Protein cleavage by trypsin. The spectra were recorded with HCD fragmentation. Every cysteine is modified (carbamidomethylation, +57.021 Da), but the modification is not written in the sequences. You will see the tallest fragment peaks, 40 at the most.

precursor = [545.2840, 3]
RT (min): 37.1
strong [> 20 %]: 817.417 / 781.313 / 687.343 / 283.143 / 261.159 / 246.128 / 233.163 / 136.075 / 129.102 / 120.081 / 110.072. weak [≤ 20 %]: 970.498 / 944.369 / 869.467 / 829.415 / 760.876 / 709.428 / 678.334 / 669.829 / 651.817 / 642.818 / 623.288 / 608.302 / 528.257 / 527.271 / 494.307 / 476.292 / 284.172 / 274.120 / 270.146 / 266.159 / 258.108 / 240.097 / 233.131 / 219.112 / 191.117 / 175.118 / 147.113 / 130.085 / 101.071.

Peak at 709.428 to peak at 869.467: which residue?
The spacing of 160.039 matches cysteine (C) with carbamidomethylation, whose residue mass is 160.031.

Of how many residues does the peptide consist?
The peptide is 15 residues long.

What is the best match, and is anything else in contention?
LFASGSTTCSKPIHK
Estimated confidence: almost certain, 99%

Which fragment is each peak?
y1 147.11, y2 284.17, y4 494.31, y6 709.43, y7 869.47, y8 970.50, y11++ 608.30, y12++ 651.82, y13++ 687.34, y14++ 760.88, b2 261.16, y1-H2O 129.10, y1-NH3 130.09, y2-H2O 266.16, y9-H2O++ 527.27, y12-H2O++ 642.82, y13-H2O++ 678.33, a2 233.16, precursor++ 817.42, int FA-CO 191.12, int FA 219.11, imm. H 110.07, imm. F 120.08

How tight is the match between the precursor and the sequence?
The error is +0.5 ppm, given a calculated m/z of 545.2837.